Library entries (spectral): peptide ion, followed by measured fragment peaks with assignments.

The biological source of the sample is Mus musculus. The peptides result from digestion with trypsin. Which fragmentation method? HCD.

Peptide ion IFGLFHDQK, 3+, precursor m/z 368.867
103.055[6]  110.072[20] [immonium H]  110.075[1]  120.081[100] [immonium F]
129.066[3]  129.103[15] [y1-18]  130.087[8] [y1-17]  136.076[2]
143.118[18] [int. GL-28]  147.113[9] [y1]  152.107[6]  171.113[3] [int. GL]
177.103[6] [int. FG-28]  193.139[3]  205.098[8] [int. FG]  212.118[1]
233.165[13] [a2]  239.151[4]  240.134[4]  253.093[17] [int. HD]
257.140[5] [int. FH-28]  257.161[10] [y2-18]  258.145[16] [y2-17]  261.160[2] [b2]
268.109[1]  270.120[1]  275.172[7] [y2]  285.135[11] [int. FH]
301.130[1]  318.181[4] [b3]  327.078[8]  363.142[3]
373.170[1] [y3-17]  381.152[4] [int. HDQ]  390.199[8] [y3]  398.219[1] [int. LFH]
399.163[1]  400.162[14] [int. FHD]  417.188[1]  422.719[2] [y7^2]
427.246[3]  455.241[2] [int. GLFH]  509.248[1] [y4-18]  513.246[2] [int. LFHD]
527.258[11] [y4]  528.222[2] [int. FHDQ]  570.268[6]  674.327[11] [y5]
717.336[3]  787.406[2] [y6]  844.431[5] [y7]
Confidence in the match: confident, 99%

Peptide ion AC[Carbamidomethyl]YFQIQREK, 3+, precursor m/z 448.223
101.071[20] [immonium Q]  102.055[7] [immonium E]  104.053[6]  110.072[16]
112.087[5] [immonium R-17]  115.087[30]  116.017[6]  119.049[4]
119.082[5]  120.081[97] [immonium F]  126.055[4]  129.066[5]
129.102[56] [y1-18]  130.086[27] [y1-17]  133.043[15] [immonium C(cam)]  133.061[14]
136.076[100] [immonium Y]  141.102[5]  143.118[7]  145.097[5]
147.113[29] [y1]  157.097[19]  157.133[10]  161.038[3]
165.102[14]  170.027[5]  173.092[5]  173.128[5]
183.149[6]  197.128[6]  198.022[3]  201.123[5]
204.080[17] [a2]  204.134[3]  205.100[12]  214.155[4] [int. QI-28]
215.048[22]  219.149[5]  220.075[3]  225.123[4]
226.118[4]  232.075[22] [b2]  233.094[5]  242.150[7] [int. QI]
251.085[3]  258.144[6] [y2-18]  259.107[5]  260.142[3]
260.197[7]  268.140[4]  276.134[18] [int. FQ]  276.155[4] [y2]
279.079[7]  283.144[46] [int. YF-28]  296.106[47] [int. C[Carbamidomethyl]Y-28]  304.129[4]
311.139[11] [int. YF]  324.101[11] [int. C[Carbamidomethyl]Y]  362.024[5]  392.226[7] [y6-18^2]
392.718[12] [y6-17^2]  395.138[4] [b3]  401.232[4] [y6^2]  415.229[4] [y3-17]
420.228[3]  423.260[4]  432.220[6]  432.256[11] [y3]
439.198[5] [int. YFQ]  452.758[3]  457.248[8]  466.756[17]
471.169[7] [int. C[Carbamidomethyl]YF]  474.766[13] [y7^2]  513.787[3]  525.279[3]
526.292[13]  540.292[5]  542.303[7] [y4-18]  543.287[7] [y4-17]
545.303[9]  556.298[5] [y8^2]  560.314[27] [y4]  570.330[8]
597.335[3]  656.334[3]  656.378[3] [y5-17]  661.368[5]
662.370[5]  667.424[4]  673.403[34] [y5]  695.392[3]
767.405[6]  783.446[6] [y6-18]  784.430[16] [y6-17]  801.456[38] [y6]
820.432[6]  913.487[4]  931.493[3] [y7-17]  948.524[21] [y7]
Confidence in the match: confident, 99%

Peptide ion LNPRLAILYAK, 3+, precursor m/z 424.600
101.071[2]  101.108[4] [immonium K]  102.055[8]  104.053[4]
110.072[7]  112.087[2] [immonium R-17]  115.087[2]  119.049[4]
120.081[14]  128.107[2]  129.102[72] [y1-18]  130.086[54] [y1-17]
131.118[4]  136.076[100] [immonium Y]  138.091[6]  141.102[12]
143.118[5]  147.113[74] [y1]  149.023[7]  155.082[2]
155.118[7]  157.134[5] [int. LA-28]  167.579[2]  169.097[2]
173.129[18]  183.113[64]  185.129[2] [int. LA]  185.165[2]
194.081[13]  194.129[2]  195.113[2]  199.180[9] [int. IL-28]
200.139[23] [a2]  201.124[7] [y2-17]  207.113[7]  211.108[20] [b2-17]
218.150[56] [y2]  221.128[10]  221.961[7]  227.175[2] [int. IL]
228.134[18] [b2]  234.145[4]  237.135[5]  239.972[8]
249.124[5]  249.160[5] [int. LY-28]  250.640[8]  254.161[9] [int. PR]
266.960[4]  277.154[8] [int. LY]  278.024[2]  298.213[2] [int. LAI]
348.191[2] [int. LYA]  349.172[2]  350.218[4]  381.213[25] [y3]
389.749[2] [b7^2]  402.283[2]  410.289[3]  421.256[4]
422.191[2]  438.282[9] [int. PRLA]  464.262[5] [b4-17]  481.290[5] [b4]
494.297[17] [y4]  515.366[4]  518.271[2]  522.832[30] [y9^2]
523.372[9]  534.340[2]  535.302[2]  551.366[28] [int. PRLAI]
552.325[5]  577.347[2] [b5-17]  579.851[10] [y10^2]  607.381[2] [y5]
620.388[2]  631.359[2]  636.455[16]  637.414[6] [a6]
647.423[2]  648.381[10] [b6-17]  664.451[46] [int. PRLAIL]  665.404[17] [b6]
678.422[4] [y6]  733.470[2]  750.496[6] [a7]  761.468[4] [b7-17]
778.492[21] [b7]  791.502[2] [y7]  799.518[18]  827.513[25]
870.555[16]  898.551[12]  913.559[6]  916.562[7]
941.552[5]  942.555[6]  984.596[4]  1012.591[2]
Confidence in the match: confident, 99%

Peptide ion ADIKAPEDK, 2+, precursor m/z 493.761
102.056[2] [immonium E]  103.590[2]  106.043[2]  110.072[2]
113.931[2]  119.124[2]  119.129[2]  125.410[2]
129.102[100] [y1-18]  130.087[19] [y1-17]  134.761[4]  134.766[2]
136.076[3]  141.066[14]  141.102[4] [int. AP-28]  147.113[20] [y1]
155.118[2]  159.077[8] [a2]  169.097[3] [int. AP]  187.072[12] [b2]
199.108[4] [int. PE-28]  201.124[8]  226.119[9]  227.103[11] [int. PE]
228.134[4]  242.187[10] [int. IK]  244.129[4] [y2-18]  262.140[37] [y2]
278.114[2]  284.110[3]  313.137[3]  333.635[2]
342.130[14] [int. PED]  344.187[7] [y6^2]  360.140[3]  361.208[2]
365.604[2]  373.171[4] [y3-18]  381.795[2]  400.730[8] [y7^2]
413.167[8] [int. APED]  428.252[3] [b4]  458.243[3] [y8^2]  470.224[3] [y4-18]
481.278[3] [b5-18]  488.235[55] [y4]  499.288[8] [b5]  541.262[11] [y5-18]
543.186[2]  559.272[43] [y5]  664.037[2]  682.071[2]
687.367[24] [y6]  772.680[3]  920.774[2]  951.367[2]
1006.389[2]
Confidence in the match: confident, 99%

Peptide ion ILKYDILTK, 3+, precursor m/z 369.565
112.087[1]  115.087[3]  120.081[9]  128.107[1]
129.102[100] [y1-18]  130.086[15] [y1-17]  135.945[1]  136.076[6] [immonium Y]
147.113[22] [y1]  153.956[3]  173.056[1]  173.128[31]
187.144[4]  197.128[3]  197.165[3]  199.180[9] [a2]
201.124[4]  212.139[1]  215.139[3]  227.175[3] [b2]
229.118[3]  230.150[5] [y2-18]  242.186[4]  247.144[1]
248.160[22] [y2]  279.097[6]  287.150[1]  327.078[3]
328.222[1] [int. ILT]  329.157[2]  342.202[2] [int. DIL]  343.233[1] [y3-18]
361.244[11] [y3]  364.187[1]  392.181[11] [int. YDI]  407.192[4] [int. KYD]
431.748[1]  432.247[6] [y7-17^2]  435.187[1]  440.759[3] [y7^2]
444.246[1]  453.251[1]  471.230[2]  474.328[7] [y4]
487.282[2]  492.282[3]  495.795[2]  503.248[1]
505.265[1] [int. YDIL]  517.772[15]  520.276[4] [int. LKYD]  556.319[2]
572.816[1]  573.307[4]  579.324[4]  581.819[15]
589.353[4] [y5]  606.311[2]  633.360[4] [b5]  635.349[1]
638.360[1]  734.408[2] [y6-18]  752.418[21] [y6]  763.445[1]
834.481[3]  880.508[3] [y7]
Confidence in the match: confident, 99%

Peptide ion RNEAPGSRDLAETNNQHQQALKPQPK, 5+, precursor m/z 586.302
101.071[12] [immonium Q]  102.055[17] [immonium E]  110.072[34] [immonium H]  115.087[10]
129.066[4]  129.102[100] [y1-18]  130.086[9] [y1-17]  147.113[19] [y1]
155.093[4]  157.108[5]  195.113[6]  198.123[5] [int. PQ-28]
226.119[33] [int. PQ]  226.155[23] [y2-18]  235.142[7] [y4^2]  240.098[4]
242.186[5] [int. LK]  244.165[98] [y2]  249.098[8]  257.124[5] [int. QQ]
266.125[11] [int. QH]  271.151[8] [b2]  311.135[5]  328.161[4] [int. QQA]
336.202[4]  341.180[4]  343.215[4]  354.213[11] [y3-18]
355.197[7] [y3-17]  372.198[9] [a3]  392.227[4] [y10^3]  394.183[4] [int. QHQ]
400.194[43] [b3]  429.238[4]  434.238[5]  443.236[5] [a4]
443.727[4]  469.277[67] [y4]  471.231[24] [b4]  492.236[43] [b9^2]
510.303[6]  510.798[4] [y9-17^2]  548.778[22] [b10^2]  570.298[15]
576.089[4]  579.492[9]  579.694[8]  579.892[4]
582.898[9] [p-17^5]  583.097[16] [p-17^5 iso1]  583.298[4] [p-17^5 iso2]  584.296[51] [b11^2]
597.371[17] [y5]  610.616[4]  616.291[4]  625.291[6]
630.965[12] [b17^3]  634.820[15]  636.642[4]  636.973[7]
640.305[5] [b12-17^2]  642.859[4]  643.359[5] [y11-17^2]  648.818[60] [b12^2]
663.326[4]  667.977[11]  673.651[22] [b18^3]  677.331[6]
679.326[7]  685.344[9]  690.337[13] [b13-18^2]  699.342[14] [b13^2]
701.666[4]  704.987[5]  707.006[5]  707.855[7]
708.888[7] [y12^2]  710.455[10] [y6]  710.662[13]  716.336[20] [b19^3]
734.343[12]  740.017[12] [b20^3]  747.854[6] [b14-17^2]  756.363[22] [b14^2]
764.875[4]  765.913[4] [y13^2]  772.368[5]  777.709[4] [b21^3]
781.493[9] [y7]  799.391[4]  804.873[5] [b15-17^2]  813.383[12] [b15^2]
820.090[4]  863.416[7]  868.901[7] [b16-17^2]  877.412[16] [b16^2]
909.551[6] [y8]  945.942[5] [b17^2]  966.439[4] [b9-17]  1037.609[4] [y9]
Confidence in the match: confident, 99%